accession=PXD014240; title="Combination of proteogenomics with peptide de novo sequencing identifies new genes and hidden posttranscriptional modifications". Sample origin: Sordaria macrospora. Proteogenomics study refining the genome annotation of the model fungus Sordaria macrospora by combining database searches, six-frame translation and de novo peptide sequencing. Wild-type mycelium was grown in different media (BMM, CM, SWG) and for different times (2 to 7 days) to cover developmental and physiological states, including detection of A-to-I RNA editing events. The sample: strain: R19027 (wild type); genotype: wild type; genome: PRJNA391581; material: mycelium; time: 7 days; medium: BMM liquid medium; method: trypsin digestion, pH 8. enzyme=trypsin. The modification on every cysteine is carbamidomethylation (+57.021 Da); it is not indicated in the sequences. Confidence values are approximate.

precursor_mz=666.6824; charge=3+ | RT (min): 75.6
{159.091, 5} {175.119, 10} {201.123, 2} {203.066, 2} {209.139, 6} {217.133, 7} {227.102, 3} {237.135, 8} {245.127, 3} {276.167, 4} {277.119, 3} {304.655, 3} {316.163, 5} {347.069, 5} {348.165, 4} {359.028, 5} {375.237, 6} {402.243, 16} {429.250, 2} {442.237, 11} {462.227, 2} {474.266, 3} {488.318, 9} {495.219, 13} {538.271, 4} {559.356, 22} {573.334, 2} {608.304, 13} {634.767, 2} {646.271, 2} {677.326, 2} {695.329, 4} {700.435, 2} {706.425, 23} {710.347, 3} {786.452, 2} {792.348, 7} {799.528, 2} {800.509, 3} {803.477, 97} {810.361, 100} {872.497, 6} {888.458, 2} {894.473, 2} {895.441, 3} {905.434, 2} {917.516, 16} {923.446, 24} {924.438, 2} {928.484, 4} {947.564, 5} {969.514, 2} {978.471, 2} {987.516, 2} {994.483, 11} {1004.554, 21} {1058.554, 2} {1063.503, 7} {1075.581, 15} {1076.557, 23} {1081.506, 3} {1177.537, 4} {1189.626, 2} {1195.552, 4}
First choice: HVEELSDIASNPFALVTR [confident]
Theoretical neutral mass: 1997.0218 Da
Bond coverage: 15 of 17
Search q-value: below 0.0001
Protein match: Heterokaryon incompatibility domain-containing protein (SMACR_03869, A0A8S8ZNV7)
Precursor neutral mass: 1997.025 Da
Marked peaks:
175.12	y1
201.12	int LS
203.07	int SD
209.14	a2
217.13	int PF-CO
237.14	b2
245.13	int PF
276.17	y2
304.66	b5^2
316.16	int PFA
375.24	y3
402.24	y7^2
429.25	int PFAL
462.23	b8^2
488.32	y4
495.22	b4
559.36	y5
608.30	b5
677.33	b6-H2O
695.33	b6
706.43	y6
786.45	y7-NH3
792.35	b7-H2O
803.48	y7
810.36	b7
905.43	b8-H2O
917.52	y8
923.45	b8
987.52	y9-NH3
994.48	b9
1004.55	y9
1058.55	y10-NH3
1063.50	b10-H2O
1075.58	y10
1081.51	b10
1177.54	b11-H2O
1195.55	b11